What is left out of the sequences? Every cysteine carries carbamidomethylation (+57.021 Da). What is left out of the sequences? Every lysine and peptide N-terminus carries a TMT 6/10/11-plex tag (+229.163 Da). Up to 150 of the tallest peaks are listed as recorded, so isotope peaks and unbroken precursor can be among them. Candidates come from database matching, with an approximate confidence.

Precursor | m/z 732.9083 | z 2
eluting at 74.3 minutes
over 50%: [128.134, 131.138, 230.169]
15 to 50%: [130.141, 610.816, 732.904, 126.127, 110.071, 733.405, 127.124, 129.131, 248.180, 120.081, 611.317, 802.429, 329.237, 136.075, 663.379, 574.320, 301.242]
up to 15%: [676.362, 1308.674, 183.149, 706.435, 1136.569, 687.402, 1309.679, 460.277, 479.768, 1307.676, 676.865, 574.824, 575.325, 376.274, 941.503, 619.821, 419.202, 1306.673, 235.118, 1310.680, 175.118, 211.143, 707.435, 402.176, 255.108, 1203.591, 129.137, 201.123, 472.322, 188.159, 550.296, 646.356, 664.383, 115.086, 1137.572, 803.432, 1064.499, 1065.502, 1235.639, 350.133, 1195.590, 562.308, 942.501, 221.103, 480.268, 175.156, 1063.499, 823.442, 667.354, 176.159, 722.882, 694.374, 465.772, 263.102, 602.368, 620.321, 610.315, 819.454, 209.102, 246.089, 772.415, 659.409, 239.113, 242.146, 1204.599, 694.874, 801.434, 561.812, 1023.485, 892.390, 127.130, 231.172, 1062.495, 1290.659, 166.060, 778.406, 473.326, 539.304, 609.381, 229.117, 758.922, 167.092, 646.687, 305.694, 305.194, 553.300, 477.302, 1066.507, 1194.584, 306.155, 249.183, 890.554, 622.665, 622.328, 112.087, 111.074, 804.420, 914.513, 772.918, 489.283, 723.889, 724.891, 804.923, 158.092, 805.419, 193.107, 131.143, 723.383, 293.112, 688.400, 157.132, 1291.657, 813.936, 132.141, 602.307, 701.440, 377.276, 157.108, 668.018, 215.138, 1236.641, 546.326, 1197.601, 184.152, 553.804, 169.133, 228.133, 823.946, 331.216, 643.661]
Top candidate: VMNLDRFDLL, high
Formula: C63[13C]4H110N15[15N]O18S
Monoisotopic mass: 1463.8009 Da
Cleavages seen: 9 of 9
Observed mass: 1463.802 Da
Identified fragments: 663.379 is y(5); 778.406 is y(6); 1136.569 is y(9); 329.237 is b(1); 460.277 is b(2); 574.320 is b(3); 687.402 is b(4); 802.429 is b(5); 479.768 is b(6)²⁺; 553.300 is b(7)²⁺; 610.816 is b(8)²⁺; 667.354 is b(9)²⁺; 646.356 is y(5)-NH3; 941.503 is b(6)-NH3; 1203.591 is b(8)-NH3; 602.307 is b(8)-NH3²⁺; 301.242 is a(1); 546.326 is a(3); 659.409 is a(4); 732.904 is parent²⁺; 419.202 is int DRF; 112.087 is immonium R-NH3; 120.081 is immonium F; 230.169 is whole tag; 126.127 is reporter; 127.124 is reporter; 127.130 is reporter; 128.134 is reporter; 129.131 is reporter; 129.137 is reporter; 130.141 is reporter; 131.138 is reporter; 131.143 is reporter; 132.141 is reporter iso1; 231.172 is whole tag iso1; 480.268 is b(6)²⁺ iso1; 553.804 is b(7)²⁺ iso1; 575.325 is b(3) iso1; 611.317 is b(8)²⁺ iso1; 664.383 is y(5) iso1; 688.400 is b(4) iso1; 733.405 is parent²⁺ iso1; 803.432 is b(5) iso1; 942.501 is b(6)-NH3 iso1; 1137.572 is y(9) iso1; 1204.599 is b(8)-NH3 iso1

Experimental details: Proteins were subjected to digestion with trypsin.